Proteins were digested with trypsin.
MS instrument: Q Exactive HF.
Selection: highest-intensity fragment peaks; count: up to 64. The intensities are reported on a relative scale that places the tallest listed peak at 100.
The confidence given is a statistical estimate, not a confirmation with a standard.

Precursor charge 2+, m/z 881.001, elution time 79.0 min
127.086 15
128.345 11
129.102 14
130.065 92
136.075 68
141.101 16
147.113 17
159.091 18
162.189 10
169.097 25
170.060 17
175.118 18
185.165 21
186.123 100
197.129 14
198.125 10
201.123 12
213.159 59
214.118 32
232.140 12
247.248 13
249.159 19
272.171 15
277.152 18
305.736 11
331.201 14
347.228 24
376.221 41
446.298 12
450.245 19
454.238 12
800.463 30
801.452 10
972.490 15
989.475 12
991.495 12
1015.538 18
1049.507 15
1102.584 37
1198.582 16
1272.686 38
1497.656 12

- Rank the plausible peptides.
  VLYLGISNTPAWVVTK
Conf.: 99%
Competing matches: none in contention

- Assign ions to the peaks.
  * 147.113 = y1
* 347.228 = y3
* 446.298 = y4
* 800.463 = y7
* 1102.584 = y10
* 1272.686 = y12
* 213.159 = b2
* 376.221 = b3
* 129.102 = y1-18
* 185.165 = a2
* 136.075 = Y immonium
* 159.091 = W immonium

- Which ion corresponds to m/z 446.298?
  m/z 446.298: y4, the last 4 residues (VVTK), charge 1+.

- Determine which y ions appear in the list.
  y1, y3, y4, y7, y10 and y12.

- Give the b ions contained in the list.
  b2 and b3.